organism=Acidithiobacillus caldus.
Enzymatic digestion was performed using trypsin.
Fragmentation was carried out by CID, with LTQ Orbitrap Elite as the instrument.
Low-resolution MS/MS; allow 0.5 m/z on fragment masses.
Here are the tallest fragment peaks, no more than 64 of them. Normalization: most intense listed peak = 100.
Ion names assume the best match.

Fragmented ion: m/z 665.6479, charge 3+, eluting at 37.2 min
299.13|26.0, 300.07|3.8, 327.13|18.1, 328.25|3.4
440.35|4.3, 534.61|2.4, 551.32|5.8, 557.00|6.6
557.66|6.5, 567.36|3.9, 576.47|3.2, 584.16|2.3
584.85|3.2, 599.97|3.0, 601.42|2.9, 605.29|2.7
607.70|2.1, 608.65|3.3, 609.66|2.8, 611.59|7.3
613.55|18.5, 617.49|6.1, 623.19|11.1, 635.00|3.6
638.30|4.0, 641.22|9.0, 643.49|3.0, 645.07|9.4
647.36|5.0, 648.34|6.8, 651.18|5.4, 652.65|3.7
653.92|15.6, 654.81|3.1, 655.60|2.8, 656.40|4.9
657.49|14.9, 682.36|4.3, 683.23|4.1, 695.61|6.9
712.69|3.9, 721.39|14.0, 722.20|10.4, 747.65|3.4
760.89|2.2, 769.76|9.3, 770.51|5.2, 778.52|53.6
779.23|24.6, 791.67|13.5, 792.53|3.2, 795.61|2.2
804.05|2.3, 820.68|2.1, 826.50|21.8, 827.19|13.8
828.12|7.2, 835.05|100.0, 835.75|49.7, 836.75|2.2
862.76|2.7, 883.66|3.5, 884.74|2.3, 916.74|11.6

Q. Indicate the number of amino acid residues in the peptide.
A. It has 18 residues.

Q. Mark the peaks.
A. y5 = 567.36, y6 +D = 682.36, y12^2 = 613.55, y14^2 +DT = 721.39, y15^2 +N = 778.52, y16^2 +I = 835.05, y17^2 +Y = 916.74, b2 +YY = 327.13, b3 +I = 440.35, b7 = 827.19, b12^2 = 657.49, a2 = 299.13, a5 = 641.22, b7+i = 828.12

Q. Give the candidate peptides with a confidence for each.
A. {"YYINDTGTGNTLDTGHPR": "99%"}

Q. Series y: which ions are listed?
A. y5, y6, y12, y14, y15, y16 and y17.

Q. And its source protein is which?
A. Glycogen debranching enzyme GlgX (BAE27_09230, A0A1E7YMB0), residues 305 to 322.

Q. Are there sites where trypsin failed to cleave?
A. Count: 0.